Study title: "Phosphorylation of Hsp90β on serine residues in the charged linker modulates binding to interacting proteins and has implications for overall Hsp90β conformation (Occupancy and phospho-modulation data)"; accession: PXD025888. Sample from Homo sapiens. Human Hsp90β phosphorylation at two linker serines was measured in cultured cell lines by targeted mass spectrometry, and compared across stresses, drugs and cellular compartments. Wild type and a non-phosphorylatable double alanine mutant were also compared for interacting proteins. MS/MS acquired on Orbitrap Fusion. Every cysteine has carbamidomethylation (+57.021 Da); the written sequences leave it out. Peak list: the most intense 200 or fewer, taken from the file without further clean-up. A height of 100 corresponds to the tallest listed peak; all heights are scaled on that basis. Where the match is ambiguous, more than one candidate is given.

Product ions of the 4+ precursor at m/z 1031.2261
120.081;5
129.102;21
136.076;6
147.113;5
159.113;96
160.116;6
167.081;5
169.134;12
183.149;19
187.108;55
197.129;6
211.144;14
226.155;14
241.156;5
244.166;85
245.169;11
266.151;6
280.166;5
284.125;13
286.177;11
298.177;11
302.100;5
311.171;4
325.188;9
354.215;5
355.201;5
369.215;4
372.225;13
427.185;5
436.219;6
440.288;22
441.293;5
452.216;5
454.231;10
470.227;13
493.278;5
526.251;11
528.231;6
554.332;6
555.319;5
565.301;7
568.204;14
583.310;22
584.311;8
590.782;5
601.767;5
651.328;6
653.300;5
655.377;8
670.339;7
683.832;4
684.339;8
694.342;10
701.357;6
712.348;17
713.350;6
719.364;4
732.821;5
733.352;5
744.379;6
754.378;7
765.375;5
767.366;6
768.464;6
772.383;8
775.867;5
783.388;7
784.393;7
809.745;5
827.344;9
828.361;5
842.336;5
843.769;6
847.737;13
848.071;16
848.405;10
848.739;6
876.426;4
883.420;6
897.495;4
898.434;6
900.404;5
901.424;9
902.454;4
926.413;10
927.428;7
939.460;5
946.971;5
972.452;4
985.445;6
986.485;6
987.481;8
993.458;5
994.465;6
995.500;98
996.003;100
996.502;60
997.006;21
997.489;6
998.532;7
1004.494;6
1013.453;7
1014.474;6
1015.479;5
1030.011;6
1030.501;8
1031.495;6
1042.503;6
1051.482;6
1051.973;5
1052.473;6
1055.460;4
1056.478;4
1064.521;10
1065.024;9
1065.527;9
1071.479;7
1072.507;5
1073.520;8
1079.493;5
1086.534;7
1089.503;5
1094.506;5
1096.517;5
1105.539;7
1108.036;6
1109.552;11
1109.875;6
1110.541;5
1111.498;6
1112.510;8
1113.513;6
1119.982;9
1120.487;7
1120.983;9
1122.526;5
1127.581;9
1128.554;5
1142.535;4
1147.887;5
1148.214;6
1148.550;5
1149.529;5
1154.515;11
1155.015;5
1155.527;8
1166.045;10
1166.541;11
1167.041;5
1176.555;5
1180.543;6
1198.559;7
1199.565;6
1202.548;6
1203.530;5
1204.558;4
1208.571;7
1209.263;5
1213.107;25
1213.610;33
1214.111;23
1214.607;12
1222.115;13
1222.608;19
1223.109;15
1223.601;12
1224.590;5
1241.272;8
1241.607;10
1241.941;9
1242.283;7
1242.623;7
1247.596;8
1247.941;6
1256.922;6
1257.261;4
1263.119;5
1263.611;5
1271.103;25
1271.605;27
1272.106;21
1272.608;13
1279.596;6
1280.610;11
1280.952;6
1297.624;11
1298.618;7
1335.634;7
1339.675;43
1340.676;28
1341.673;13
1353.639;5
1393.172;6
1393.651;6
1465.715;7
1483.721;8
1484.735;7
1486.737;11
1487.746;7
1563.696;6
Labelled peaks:
* 996.00 = y18(2+) isotope
* 995.50 = y18(2+)
* 159.11 = a2
* 244.17 = y2
* 996.50 = y18(2+) 2nd isotope
* 187.11 = b2
* 1339.68 = y12
* 1340.68 = y12 isotope
* 1271.61 = y23(2+) isotope
* 1271.10 = y23(2+)
* 440.29 = y4
* 583.31 = b6-98
* 129.10 = y1-18
* 997.01 = y18(2+) 3rd isotope
* 1272.11 = y23(2+) 2nd isotope
* 1222.61 = y23-98(2+) isotope
* 183.15 = PL-28 internal
* 712.35 = b7-98
* 848.07 = y23(3+) isotope
* 1223.11 = y23-98(2+) 2nd isotope
* 211.14 = PL internal
* 568.20 = b5
* 226.16 = y2-18
* 1341.67 = y12 2nd isotope
* 847.74 = y23(3+)
* 1272.61 = y23(2+) 3rd isotope
* 1222.12 = y23-98(2+)
* 372.23 = VKGS internal
* 470.23 = b5-98
* 1223.60 = y23-98(2+) 3rd isotope
* 169.13 = VP-28 internal
* 1486.74 = y13
* 286.18 = b3
* 1166.54 = y21(2+) isotope
* 245.17 = y2 isotope
* 298.18 = PLS internal
* 1297.62 = b13-98
* 1166.05 = y21(2+)
* 848.41 = y23(3+) 2nd isotope
* 1127.58 = y10
* 1073.52 = y20-98(2+)
* 1483.72 = b15-98
* 655.38 = y6
* 1112.51 = b11-98
* 584.31 = b6-98 isotope
* 1013.45 = b10-98
* 1298.62 = b13-98 isotope
* 1484.74 = b15-98 isotope
* 1487.75 = y13 isotope
* 783.39 = b8-98
* 784.39 = b8-98 isotope
* 670.34 = y12(2+)
* 160.12 = a2 isotope
* 713.35 = b7-98 isotope
* 898.43 = y16(2+)
* 651.33 = PPATHF internal
* 768.46 = y7
* 1148.21 = y32(3+) isotope
* 986.49 = y18-18(2+)
* 554.33 = y5
* 197.13 = VP internal
* 1279.60 = y35(3+)
* 266.15 = PPA internal
* 1004.49 = y28(3+)
* 1113.51 = b11-98 isotope
* 848.74 = y23(3+) 3rd isotope
* 1167.04 = y21(2+) 2nd isotope
* 147.11 = y1
* 441.29 = y4 isotope
* 1122.53 = y20(2+)
* 732.82 = b14-18(2+)
* 120.08 = imm F
* 355.20 = b4-98
* 1148.55 = y32(3+) 2nd isotope
* 280.17 = PLS-18 internal
* 946.97 = y17(2+)
* 1147.89 = y32(3+)
* 302.10 = ADD internal
* 311.17 = NPV internal
* 897.50 = y8
Shortlist: {"SVVS[+79.9663]DLEADDVKGSVPLSSS[+79.9663]PPATHFPDETEITNPVPK": "75%", "SVVS[+79.9663]DLEADDVKGSVPLSS[+79.9663]SPPATHFPDETEITNPVPK": "15%", "SVVS[+79.9663]DLEADDVKGSVPLS[+79.9663]SSPPATHFPDETEITNPVPK": "5%"}
Organism: Homo sapiens | Observed mass: 4120.875 Da